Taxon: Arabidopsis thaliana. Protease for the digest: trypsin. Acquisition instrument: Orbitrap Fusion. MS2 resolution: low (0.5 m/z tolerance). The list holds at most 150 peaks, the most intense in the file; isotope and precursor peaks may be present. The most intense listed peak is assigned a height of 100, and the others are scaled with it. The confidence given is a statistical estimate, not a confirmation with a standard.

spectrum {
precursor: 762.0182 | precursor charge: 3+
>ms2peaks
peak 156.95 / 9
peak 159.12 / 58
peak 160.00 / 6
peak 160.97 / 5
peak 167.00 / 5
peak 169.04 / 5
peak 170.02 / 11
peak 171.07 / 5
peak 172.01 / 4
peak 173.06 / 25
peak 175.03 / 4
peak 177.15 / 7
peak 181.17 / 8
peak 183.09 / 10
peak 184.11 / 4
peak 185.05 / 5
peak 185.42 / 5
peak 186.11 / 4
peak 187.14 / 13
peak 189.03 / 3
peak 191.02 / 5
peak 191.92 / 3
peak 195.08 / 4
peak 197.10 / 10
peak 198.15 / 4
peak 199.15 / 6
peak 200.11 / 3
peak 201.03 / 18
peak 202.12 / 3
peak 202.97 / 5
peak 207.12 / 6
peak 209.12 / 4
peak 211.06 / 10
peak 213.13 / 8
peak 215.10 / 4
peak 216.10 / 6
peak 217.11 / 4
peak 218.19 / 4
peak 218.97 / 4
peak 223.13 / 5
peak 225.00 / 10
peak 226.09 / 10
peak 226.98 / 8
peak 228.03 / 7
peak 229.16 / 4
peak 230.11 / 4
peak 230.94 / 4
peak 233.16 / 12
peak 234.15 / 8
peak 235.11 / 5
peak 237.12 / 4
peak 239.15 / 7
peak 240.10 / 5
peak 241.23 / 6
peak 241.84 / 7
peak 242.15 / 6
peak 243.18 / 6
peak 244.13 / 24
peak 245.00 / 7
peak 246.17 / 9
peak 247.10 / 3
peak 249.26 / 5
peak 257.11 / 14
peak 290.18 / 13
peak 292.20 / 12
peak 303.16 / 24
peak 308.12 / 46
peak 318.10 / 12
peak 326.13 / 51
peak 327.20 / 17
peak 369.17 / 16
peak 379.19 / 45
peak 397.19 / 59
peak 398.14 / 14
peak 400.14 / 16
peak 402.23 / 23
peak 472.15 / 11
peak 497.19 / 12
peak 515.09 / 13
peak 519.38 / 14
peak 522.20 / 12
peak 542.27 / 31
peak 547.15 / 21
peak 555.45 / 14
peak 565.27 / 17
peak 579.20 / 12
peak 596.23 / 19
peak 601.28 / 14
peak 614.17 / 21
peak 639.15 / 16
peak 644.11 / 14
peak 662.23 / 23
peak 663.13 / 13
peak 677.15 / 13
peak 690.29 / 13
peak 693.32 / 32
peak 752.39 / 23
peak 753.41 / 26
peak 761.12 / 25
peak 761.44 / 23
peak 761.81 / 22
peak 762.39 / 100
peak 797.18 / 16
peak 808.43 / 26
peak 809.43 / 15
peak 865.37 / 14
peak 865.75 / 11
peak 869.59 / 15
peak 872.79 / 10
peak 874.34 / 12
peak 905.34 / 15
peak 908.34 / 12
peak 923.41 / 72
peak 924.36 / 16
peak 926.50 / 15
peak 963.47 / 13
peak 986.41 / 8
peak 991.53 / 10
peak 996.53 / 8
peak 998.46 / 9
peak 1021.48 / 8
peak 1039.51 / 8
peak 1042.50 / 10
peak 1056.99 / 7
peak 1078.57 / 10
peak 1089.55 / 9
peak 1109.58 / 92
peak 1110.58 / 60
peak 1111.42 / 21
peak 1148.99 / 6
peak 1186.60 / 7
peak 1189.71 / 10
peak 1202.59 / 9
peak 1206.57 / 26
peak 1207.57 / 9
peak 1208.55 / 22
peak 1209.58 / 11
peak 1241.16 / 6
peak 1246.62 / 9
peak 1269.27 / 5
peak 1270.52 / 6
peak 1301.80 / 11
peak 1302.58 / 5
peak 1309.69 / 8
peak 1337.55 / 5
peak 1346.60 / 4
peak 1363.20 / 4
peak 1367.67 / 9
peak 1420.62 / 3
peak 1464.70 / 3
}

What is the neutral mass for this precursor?
Applying (m/z − 1.00728) × 3 yields 2283.033 Da.

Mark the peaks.
159.12 -> immonium W, 197.10 -> a2, 207.12 -> b2-H2O, 225.00 -> b2, 246.17 -> y2, 303.16 -> y3, 308.12 -> b3-H2O, 326.13 -> b3, 369.17 -> a4, 379.19 -> b4-H2O, 397.19 -> b4, 398.14 -> b4 isotope, 402.23 -> y4, 555.45 -> y10^2, 565.27 -> y5, 601.28 -> b6, 693.32 -> y7, 808.43 -> y8, 809.43 -> y8 isotope, 923.41 -> y9, 924.36 -> y9 isotope, 991.53 -> b19^2, 1109.58 -> y10, 1110.58 -> y10 isotope, 1208.55 -> y11, 1209.58 -> y11 isotope, 1309.69 -> y12

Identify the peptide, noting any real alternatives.
[-17.0265]-QLTAFGSDDGTVWDDGAYVGVK (very high, 99%)

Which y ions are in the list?
y2, y3, y4, y5, y7, y8, y9, y10, y11 and y12.

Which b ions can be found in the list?
b2, b3, b4, b6 and b19.

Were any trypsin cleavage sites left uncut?
Missed sites: 0.

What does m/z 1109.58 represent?
m/z 1109.58 represents y10, namely the last 10 residues (WDDGAYVGVK), charge 1+.